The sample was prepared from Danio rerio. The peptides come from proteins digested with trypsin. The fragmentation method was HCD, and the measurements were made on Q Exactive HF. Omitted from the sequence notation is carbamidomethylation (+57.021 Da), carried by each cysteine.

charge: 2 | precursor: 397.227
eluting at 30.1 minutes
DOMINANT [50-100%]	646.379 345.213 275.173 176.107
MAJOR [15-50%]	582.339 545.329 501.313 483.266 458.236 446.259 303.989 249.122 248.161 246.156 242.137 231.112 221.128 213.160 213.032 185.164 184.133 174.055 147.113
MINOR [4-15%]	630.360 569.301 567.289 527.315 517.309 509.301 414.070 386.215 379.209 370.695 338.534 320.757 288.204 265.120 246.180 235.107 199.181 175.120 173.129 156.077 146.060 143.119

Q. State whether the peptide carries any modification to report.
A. Nope.

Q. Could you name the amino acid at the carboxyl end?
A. K, lysine.

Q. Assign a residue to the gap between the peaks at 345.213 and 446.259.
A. The match is threonine (T): gap 101.046, residue mass 101.048.

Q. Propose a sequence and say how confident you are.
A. FTVTPTK
Chance of being right: 99%

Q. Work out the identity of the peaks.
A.
  147.11 y1
  221.13 a2
  231.11 b2-H2O
  248.16 y2
  249.12 b2
  345.21 y3
  446.26 y4
  527.32 y5-H2O
  545.33 y5
  646.38 y6

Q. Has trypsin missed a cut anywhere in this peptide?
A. Missed cleavages: none.

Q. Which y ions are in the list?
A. y1, y2, y3, y4, y5 and y6.

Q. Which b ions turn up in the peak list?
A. b2.